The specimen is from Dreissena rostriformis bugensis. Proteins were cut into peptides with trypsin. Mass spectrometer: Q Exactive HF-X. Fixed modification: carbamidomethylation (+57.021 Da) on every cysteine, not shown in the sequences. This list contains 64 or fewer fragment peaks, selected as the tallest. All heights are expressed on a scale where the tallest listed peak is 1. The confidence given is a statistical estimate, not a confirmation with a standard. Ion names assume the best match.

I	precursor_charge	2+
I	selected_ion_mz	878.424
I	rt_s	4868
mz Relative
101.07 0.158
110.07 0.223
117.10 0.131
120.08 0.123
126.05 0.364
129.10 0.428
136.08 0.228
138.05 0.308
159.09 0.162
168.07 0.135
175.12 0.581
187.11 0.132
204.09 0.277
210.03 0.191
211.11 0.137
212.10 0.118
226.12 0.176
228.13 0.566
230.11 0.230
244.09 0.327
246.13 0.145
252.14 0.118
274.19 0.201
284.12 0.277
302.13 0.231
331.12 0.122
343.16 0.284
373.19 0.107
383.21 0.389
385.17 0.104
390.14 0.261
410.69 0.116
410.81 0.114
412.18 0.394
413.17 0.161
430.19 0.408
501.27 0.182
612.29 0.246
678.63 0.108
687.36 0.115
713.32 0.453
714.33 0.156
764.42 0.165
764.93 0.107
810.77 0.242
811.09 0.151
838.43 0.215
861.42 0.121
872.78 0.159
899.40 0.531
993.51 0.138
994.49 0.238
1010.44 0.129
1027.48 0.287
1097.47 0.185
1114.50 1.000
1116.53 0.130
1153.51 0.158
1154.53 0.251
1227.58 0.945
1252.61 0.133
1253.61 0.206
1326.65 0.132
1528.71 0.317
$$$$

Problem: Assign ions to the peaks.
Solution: 175.12 is y1 +R, 383.21 is y3 +AH, 612.29 is y5 +ND, 713.32 is y6 +T, 899.40 is y7 +W, 1027.48 is y8 +Q, 1114.50 is y9 +S, 1227.58 is y10 +L, 1326.65 is y11 +V, 1528.71 is y13 +DS, 228.13 is b2 +VQ, 343.16 is b3 +D, 430.19 is b4 +S, 1010.44 is y8-NH3, 1097.47 is y9-NH3, 211.11 is b2-NH3, 412.18 is b4-H2O, 413.17 is b4-NH3, 187.11 is internal SV, 244.09 is internal QD, 284.12 is internal DSV-H2O, 302.13 is internal DSV, 331.12 is internal QDS, 101.07 is immonium Q, 110.07 is immonium H, 159.09 is immonium W

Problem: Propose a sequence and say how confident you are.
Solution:
1. VQDSVLSQWTNDAHR (very high, 99%)

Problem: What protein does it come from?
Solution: Golgi phosphoprotein 3 (DPMN_116458, A0A9D4KPG8, Dreissena polymorpha), residues 207 to 221.